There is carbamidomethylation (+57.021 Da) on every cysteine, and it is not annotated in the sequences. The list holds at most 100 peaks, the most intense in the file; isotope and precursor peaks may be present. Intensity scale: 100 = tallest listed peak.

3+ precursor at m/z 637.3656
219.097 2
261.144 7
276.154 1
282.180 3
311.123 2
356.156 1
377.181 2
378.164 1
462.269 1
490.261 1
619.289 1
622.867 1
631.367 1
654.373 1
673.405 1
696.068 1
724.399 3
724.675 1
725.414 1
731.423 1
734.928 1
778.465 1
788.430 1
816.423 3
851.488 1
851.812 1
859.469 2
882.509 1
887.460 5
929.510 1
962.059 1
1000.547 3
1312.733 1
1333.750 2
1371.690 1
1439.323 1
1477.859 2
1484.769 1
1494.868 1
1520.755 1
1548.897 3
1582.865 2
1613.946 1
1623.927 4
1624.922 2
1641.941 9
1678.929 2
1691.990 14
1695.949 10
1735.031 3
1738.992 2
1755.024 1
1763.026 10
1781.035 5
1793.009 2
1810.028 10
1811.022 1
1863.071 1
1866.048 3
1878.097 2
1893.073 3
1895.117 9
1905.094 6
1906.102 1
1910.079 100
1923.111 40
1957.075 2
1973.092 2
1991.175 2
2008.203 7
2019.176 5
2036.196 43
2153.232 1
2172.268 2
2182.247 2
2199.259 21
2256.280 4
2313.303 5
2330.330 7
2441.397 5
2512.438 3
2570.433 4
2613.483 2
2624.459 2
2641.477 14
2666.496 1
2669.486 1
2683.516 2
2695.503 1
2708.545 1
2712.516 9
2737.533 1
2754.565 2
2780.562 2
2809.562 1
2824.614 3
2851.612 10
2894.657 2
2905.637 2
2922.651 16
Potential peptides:
1. TLIDVARTSLRTKVHAE, high
Modifications: none
Molecular formula: C82H144N26O26
Mass error: +0.2 ppm
Matched intensity: 29%
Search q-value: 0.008
Species: Homo sapiens
Measured neutral mass: 1909.075 Da
Peak annotations:
m/z 219.097: y2
m/z 356.156: y3
m/z 631.367: precursor-H2O+++
m/z 725.414: y13-H2O++
m/z 1582.865: y14
m/z 1678.929: y15-NH3
m/z 1691.990: b15
m/z 1695.949: y15
m/z 1735.031: a16
m/z 1763.026: b16
m/z 1910.079: precursor

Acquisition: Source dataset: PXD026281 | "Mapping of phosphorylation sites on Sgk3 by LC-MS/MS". The biological material was derived from Homo sapiens. Sample details: strain: HEK 293T cells (expression host); material: purified recombinant Sgk3 protein; extract: GluC digest. The enzyme used for digestion was Glu-C. Spectra were acquired on Q Exactive. Multiply charged fragments may be listed at their singly charged m/z, since the data were charge-deconvoluted.